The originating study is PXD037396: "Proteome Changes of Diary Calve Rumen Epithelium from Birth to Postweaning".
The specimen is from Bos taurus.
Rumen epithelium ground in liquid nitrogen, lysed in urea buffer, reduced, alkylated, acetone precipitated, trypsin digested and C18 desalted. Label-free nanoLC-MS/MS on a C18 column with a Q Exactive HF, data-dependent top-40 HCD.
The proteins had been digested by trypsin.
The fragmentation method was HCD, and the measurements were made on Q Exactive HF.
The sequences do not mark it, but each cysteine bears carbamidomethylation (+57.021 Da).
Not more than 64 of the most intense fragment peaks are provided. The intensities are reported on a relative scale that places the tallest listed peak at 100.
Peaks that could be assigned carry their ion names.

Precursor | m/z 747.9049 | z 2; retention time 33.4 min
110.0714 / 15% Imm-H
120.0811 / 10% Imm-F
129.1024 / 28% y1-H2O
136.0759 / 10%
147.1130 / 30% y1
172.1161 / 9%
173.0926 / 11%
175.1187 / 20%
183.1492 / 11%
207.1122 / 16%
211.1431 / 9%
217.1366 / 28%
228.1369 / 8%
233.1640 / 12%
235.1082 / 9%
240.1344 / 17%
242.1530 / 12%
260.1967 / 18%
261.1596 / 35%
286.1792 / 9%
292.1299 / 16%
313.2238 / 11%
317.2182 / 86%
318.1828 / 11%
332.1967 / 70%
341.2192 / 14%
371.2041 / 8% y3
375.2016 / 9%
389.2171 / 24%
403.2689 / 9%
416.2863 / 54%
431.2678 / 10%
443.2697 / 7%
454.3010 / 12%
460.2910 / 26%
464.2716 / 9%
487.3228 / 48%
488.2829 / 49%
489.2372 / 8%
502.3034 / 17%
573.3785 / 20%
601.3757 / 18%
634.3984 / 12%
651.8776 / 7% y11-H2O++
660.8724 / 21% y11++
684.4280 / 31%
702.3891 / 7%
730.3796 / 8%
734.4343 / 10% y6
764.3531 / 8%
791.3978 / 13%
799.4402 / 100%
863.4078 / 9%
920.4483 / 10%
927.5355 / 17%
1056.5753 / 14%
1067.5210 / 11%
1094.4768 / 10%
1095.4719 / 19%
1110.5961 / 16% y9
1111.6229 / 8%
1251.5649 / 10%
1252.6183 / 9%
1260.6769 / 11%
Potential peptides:
1) SSPLTQFHLLHSK (confidence 0.90)
Share of listed intensity explained: 12%; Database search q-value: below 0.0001; Protein match: AP-2 complex subunit alpha-2 (AP2A2, Q0VCK5); Residues: 517-529; Order not fixed by the main ion series: P3-L4, T5-F7, H8-L10, H11-S12